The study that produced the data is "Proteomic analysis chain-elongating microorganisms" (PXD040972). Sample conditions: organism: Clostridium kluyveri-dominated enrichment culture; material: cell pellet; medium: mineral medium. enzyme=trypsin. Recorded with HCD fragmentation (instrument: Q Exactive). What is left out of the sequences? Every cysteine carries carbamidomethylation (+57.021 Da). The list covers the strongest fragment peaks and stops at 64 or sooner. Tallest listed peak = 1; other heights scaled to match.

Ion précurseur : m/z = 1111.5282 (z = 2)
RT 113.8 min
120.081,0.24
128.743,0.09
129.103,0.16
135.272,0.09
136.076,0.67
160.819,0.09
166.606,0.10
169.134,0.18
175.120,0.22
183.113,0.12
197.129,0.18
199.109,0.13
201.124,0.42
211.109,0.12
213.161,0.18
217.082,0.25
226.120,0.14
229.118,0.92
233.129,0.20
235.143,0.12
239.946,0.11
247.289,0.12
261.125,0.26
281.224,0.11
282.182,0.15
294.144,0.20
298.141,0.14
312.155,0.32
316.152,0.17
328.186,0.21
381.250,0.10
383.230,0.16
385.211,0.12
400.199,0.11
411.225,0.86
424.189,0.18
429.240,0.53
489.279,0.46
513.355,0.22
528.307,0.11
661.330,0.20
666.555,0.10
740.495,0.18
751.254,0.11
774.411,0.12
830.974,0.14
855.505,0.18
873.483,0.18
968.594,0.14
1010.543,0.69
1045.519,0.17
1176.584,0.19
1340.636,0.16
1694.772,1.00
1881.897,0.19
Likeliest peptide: VEVTVPEEYMGDVIGDINSR [0.90]
PTMs: none
Monoisotopic mass: 2221.0573 Da
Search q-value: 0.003
Neutral mass: 2221.042 Da
Stretches of unproven order: V1-E2, P6-Y9, G11-D12, G15-D16, I17-S19
Ions assigned:
120.081,0.24 [?]
128.743,0.09 [?]
129.103,0.16 [?]
135.272,0.09 [?]
136.076,0.67 [imm Y]
160.819,0.09 [?]
166.606,0.10 [?]
169.134,0.18 [internal VP-CO]
175.120,0.22 [y1]
183.113,0.12 [?]
197.129,0.18 [internal VP]
199.109,0.13 [?]
201.124,0.42 [a2]
211.109,0.12 [b2-H2O]
213.161,0.18 [internal VI]
217.082,0.25 [?]
226.120,0.14 [?]
229.118,0.92 [b2]
233.129,0.20 [?]
235.143,0.12 [?]
239.946,0.11 [?]
247.289,0.12 [?]
261.125,0.26 [?]
281.224,0.11 [?]
282.182,0.15 [?]
294.144,0.20 [?]
298.141,0.14 [?]
312.155,0.32 [?]
316.152,0.17 [?]
328.186,0.21 [b3]
381.250,0.10 [?]
383.230,0.16 [?]
385.211,0.12 [internal GDVI]
400.199,0.11 [?]
411.225,0.86 [b4-H2O]
424.189,0.18 [?]
429.240,0.53 [b4]
489.279,0.46 [y4]
513.355,0.22 [?]
528.307,0.11 [b5]
661.330,0.20 [y6]
666.555,0.10 [?]
740.495,0.18 [?]
751.254,0.11 [?]
774.411,0.12 [y7]
830.974,0.14 [?]
855.505,0.18 [?]
873.483,0.18 [y8]
968.594,0.14 [?]
1010.543,0.69 [?]
1045.519,0.17 [y10]
1176.584,0.19 [y11]
1340.636,0.16 [?]
1694.772,1.00 [y15]
1881.897,0.19 [?]